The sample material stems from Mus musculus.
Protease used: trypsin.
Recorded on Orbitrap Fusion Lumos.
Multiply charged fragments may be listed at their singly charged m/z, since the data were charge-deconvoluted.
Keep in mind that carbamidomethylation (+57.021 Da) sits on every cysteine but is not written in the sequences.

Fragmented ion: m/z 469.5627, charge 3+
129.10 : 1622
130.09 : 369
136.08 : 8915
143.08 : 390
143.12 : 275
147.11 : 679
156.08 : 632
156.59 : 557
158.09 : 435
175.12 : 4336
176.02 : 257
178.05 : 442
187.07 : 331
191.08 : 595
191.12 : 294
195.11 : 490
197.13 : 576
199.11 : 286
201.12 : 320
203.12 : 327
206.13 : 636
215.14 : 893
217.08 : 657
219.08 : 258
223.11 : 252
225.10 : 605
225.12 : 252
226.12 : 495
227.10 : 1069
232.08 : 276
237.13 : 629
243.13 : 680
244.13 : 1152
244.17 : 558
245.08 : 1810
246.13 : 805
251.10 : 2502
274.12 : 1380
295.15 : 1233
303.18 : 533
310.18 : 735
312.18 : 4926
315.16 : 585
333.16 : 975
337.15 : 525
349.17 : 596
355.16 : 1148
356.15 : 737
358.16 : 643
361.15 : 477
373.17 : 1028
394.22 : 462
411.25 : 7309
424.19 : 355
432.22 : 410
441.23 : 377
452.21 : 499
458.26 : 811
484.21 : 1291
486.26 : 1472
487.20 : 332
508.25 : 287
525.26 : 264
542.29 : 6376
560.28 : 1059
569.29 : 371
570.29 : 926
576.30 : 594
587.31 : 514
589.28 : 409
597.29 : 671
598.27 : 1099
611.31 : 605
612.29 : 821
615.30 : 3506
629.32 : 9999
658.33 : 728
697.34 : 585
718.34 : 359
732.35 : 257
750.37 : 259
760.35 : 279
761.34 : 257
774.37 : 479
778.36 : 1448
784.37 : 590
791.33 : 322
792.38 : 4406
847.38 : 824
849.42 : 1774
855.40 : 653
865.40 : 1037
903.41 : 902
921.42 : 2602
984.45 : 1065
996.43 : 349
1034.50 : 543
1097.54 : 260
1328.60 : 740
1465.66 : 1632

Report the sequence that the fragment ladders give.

With a charge of 3+, the precursor at m/z 469.5627 amounts to 1405.666 Da as a neutral molecule.

Stepping through the y ions from the C-terminus, beginning from water plus a proton (19.018):
y1 175.12: +156.10 = R
y2 312.18: +137.06 = H
y3 411.25: +99.07 = V
y4 542.29: +131.04 = M
y5 629.32: +87.03 = S
y6 792.38: +163.06 = Y
y7 921.42: +129.04 = E
y8 1034.50: +113.08 = L/I
Delta (MH+ - last y): 372.17 = a gap consistent with W + W

b ladder (N-terminus first), start = proton (1.007):
b2 244.13: +243.12 = a gap that could be D + K, or R + S
b3 373.17: +129.04 = E
b4 486.26: +113.09 = L/I
b5 615.30: +129.04 = E
b6 778.36: +163.06 = Y
b7 865.40: +87.04 = S

What the steps support is <gap 243.12>ELEYSMVHR; they leave the rest open. Any L could be I.

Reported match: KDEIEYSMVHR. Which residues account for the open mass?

Gap 243.12 -> KD (243.122)
The peptide's calculated mass is 1405.666 Da.

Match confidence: very strong
Peaks accounted for:
Y immonium: 136.08
y2^2: 156.59
y1-NH3: 158.09
y1: 175.12
internal SM-CO: 191.08
y3^2: 206.13
internal EI-CO: 215.14
internal DE-CO: 217.08
internal SM: 219.08
internal YS-CO: 223.11
internal EI-H2O: 225.12
b2-H2O: 226.12
b2-NH3: 227.10
internal VH: 237.13
internal EI: 243.13
b2: 244.13
internal DE: 245.08
internal YS: 251.10
y2-NH3: 295.15
y2: 312.18
y5^2: 315.16
b3-H2O: 355.16
b3-NH3: 356.15
internal DEI: 358.16
b3: 373.17
y3-NH3: 394.22
y3: 411.25
y7-H2O^2: 452.21
a4: 458.26
b4: 486.26
internal DEIE: 487.20
y4-NH3: 525.26
y4: 542.29
a5: 587.31
b5-H2O: 597.29
b5-NH3: 598.27
y5-H2O: 611.31
y5-NH3: 612.29
b5: 615.30
y5: 629.32
a6: 750.37
b6-H2O: 760.35
b6-NH3: 761.34
y6-H2O: 774.37
b6: 778.36
y6: 792.38
b7-H2O: 847.38
b7: 865.40
y7-H2O: 903.41
y7: 921.42
y8: 1034.50